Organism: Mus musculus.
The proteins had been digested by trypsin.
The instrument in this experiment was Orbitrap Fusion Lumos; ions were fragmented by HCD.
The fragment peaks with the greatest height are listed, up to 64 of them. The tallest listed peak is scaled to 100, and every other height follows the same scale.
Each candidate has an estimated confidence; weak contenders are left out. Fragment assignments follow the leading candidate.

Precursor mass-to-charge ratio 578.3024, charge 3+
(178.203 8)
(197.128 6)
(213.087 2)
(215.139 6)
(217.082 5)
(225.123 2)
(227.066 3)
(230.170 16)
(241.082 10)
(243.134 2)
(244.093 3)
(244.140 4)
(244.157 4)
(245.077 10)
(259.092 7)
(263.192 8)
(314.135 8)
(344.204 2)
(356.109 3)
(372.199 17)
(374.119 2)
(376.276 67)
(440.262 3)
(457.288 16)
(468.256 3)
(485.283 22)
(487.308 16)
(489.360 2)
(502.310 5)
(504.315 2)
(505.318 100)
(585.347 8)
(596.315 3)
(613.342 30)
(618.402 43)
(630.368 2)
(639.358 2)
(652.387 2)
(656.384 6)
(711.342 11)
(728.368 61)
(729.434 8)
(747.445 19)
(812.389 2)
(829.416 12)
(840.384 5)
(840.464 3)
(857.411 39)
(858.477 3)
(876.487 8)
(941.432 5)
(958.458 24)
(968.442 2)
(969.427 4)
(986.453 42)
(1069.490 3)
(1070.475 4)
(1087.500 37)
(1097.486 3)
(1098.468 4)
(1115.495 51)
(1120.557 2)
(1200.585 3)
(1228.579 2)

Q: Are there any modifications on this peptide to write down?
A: Yes. The peptide carries the following: a TMT 6/10/11-plex tag on K12.

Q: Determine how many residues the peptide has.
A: Residues: 12.

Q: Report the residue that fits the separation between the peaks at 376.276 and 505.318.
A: Here the gap is 129.042, a match for glutamate (E) with its residue mass of 129.043.

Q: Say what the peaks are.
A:
y1 +K[TMT6plex] 376.276
y2 +E 505.318
y3 +L 618.402
y4 +E 747.445
y5 +E 876.487
y7 +DE 1120.557
b2 +RS 244.140
b3 +Q 372.199
b4 +L 485.283
b5 +Q 613.342
b6 +D 728.368
b7 +E 857.411
b8 +E 986.453
b9 +E 1115.495
b10 +L 1228.579
y2-H2O 487.308
y2-H2O++ 244.157
y4-H2O 729.434
y5-H2O 858.477
b4-NH3 468.256
b5-NH3 596.315
b6-NH3 711.342
b7-NH3 840.384
b8-H2O 968.442
b8-NH3 969.427
b9-H2O 1097.486
b9-NH3 1098.468
a3 344.204
a4 457.288
a5 585.347
a7 829.416
a8 958.458
a9 1087.500
a10 1200.585
EL-CO internal 215.139
DE-CO internal 217.082
EL-H2O internal 225.123
DE-H2O internal 227.066
EE-H2O internal 241.082
EL internal 243.134
QD internal 244.093
DE internal 245.077
EE internal 259.092
DEE-H2O internal 356.109
DEE internal 374.119
cleaved tag 230.170

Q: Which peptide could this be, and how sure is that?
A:
1) RSQLQDEEELEK[TMT6plex], 0.99

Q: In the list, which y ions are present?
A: y1, y2, y3, y4, y5 and y7.

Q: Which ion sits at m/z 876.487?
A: The annotation at m/z 876.487 is y5, which stands for the last 5 residues (EELEK), charge 1+.